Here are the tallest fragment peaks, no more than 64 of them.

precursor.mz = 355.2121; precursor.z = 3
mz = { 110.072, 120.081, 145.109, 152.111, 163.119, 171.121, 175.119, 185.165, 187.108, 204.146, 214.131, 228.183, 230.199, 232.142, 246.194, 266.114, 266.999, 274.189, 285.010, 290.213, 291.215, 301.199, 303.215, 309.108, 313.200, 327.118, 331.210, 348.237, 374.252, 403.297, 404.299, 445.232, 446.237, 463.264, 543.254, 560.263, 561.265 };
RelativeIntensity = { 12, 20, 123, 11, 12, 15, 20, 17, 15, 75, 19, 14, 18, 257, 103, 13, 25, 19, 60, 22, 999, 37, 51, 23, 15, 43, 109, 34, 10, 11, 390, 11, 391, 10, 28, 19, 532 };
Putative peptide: (itraq4)-SVDDVIK(itraq4)
Match probability: 99%
Modified residues: an iTRAQ 4-plex tag on the N-terminus and an iTRAQ 4-plex tag on K7
Molecular formula: C41[13C]6H82N10[15N]2O15
Calculated monoisotopic mass: 1062.6165 Da
Precursor mass error: -1.9 ppm
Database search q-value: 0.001
Observed mass: 1062.614 Da
Assigned peaks: y1 at 291.215, b4 at 561.265, b3 at 446.237, y2 at 404.299, b1 at 232.142, intact tag at 145.109, b2 at 331.210, a1 at 204.146, a2 at 303.215, b4-H2O at 543.254, y1-NH3 at 274.189, b2-H2O at 313.200

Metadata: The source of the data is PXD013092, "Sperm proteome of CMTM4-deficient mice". Source species: Mus musculus. Sample conditions: material: sperm; itraq mix: Cmtm4 knockout and wild type. The protein sample was treated with trypsin for digestion. Spectra from Q Exactive.